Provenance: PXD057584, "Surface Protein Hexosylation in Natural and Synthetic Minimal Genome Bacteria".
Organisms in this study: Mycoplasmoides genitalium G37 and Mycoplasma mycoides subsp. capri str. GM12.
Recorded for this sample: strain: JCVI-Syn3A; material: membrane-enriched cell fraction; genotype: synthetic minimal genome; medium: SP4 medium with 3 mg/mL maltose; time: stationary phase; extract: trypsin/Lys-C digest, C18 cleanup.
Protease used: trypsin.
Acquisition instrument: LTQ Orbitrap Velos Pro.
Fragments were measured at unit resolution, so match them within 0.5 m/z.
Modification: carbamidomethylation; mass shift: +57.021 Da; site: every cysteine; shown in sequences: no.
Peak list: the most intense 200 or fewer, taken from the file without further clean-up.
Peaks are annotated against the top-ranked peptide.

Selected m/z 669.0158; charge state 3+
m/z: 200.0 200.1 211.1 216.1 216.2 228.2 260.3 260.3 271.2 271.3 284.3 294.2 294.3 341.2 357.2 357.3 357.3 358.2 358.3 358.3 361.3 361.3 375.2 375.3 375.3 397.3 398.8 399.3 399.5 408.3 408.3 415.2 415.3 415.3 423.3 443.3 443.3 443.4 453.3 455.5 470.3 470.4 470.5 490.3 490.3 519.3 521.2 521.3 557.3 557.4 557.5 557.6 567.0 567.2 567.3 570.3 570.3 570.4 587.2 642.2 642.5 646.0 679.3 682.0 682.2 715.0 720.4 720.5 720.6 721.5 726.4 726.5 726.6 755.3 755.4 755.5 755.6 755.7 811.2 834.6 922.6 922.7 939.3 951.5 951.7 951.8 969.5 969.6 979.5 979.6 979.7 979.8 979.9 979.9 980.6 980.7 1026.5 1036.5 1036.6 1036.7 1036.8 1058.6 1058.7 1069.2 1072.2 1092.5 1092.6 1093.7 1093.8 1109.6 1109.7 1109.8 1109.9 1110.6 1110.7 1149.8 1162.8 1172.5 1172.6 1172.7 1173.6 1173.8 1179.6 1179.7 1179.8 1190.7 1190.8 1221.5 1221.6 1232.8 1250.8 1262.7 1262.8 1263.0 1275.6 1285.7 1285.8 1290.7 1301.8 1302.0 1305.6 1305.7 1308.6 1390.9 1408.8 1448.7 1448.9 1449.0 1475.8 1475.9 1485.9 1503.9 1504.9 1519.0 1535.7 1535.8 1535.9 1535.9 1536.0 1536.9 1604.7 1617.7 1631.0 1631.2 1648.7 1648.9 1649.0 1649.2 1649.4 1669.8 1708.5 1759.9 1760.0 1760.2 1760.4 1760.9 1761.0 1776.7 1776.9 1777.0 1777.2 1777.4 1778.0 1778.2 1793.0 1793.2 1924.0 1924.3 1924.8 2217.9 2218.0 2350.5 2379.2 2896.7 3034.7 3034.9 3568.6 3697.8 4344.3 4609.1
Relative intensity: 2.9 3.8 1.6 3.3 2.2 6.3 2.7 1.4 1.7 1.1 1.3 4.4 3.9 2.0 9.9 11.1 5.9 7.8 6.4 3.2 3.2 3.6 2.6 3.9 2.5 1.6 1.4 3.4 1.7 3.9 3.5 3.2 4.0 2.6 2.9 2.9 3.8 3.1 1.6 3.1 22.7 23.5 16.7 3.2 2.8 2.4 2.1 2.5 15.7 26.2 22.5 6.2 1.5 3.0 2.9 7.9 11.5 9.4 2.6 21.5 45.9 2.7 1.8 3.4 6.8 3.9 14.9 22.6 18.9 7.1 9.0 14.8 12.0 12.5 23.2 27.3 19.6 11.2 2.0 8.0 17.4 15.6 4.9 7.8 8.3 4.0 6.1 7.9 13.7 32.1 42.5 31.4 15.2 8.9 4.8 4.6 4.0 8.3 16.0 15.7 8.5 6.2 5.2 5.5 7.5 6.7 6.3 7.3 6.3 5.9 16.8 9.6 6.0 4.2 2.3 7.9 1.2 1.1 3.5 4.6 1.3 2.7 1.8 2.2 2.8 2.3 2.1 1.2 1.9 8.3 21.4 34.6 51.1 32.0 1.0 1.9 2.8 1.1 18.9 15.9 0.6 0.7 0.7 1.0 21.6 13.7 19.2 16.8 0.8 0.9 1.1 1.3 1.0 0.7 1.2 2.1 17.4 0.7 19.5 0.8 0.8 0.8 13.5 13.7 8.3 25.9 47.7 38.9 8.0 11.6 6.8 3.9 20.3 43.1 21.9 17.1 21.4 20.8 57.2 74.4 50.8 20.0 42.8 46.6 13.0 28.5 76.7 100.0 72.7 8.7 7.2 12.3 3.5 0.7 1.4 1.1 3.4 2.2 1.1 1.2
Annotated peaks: {"260.3": "y2 +IK", "470.4": "y4 +PI", "557.4": "y5 +S", "720.5": "y6 +Y", "834.6": "y7 +N", "1036.6": "y9 +DS", "1149.8": "y10 +I", "1250.8": "y11 +T", "1649.0": "y15", "228.2": "b2 +NI", "357.3": "b3 +E", "642.5": "b6 +PGM", "755.5": "b7 +I", "969.6": "b9 +TI", "1285.8": "b12 +DSN", "1448.9": "b13 +Y", "1536.0": "b14 +S", "1232.8": "y11-H2O", "1631.0": "y15-H2O", "1760.0": "y16-H2O", "951.7": "b9-H2O", "1536.9": "b14 isotope"}
Plausible peptides:
1. NIEPGMITIDSNYSPIIK (good)
Modified residues: none
Elemental formula: C89H145N21O29S
Error: +0.9 ppm
Explained intensity: 16%
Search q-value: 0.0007
From protein: DNA-directed RNA polymerase subunit alpha (rpoA, Q6MSP9)
Protein positions: 164-181
Measured neutral mass: 2004.026 Da
Order taken from the database: N1-I2, P4-M6, D10-S11, P15-I16, I17-K18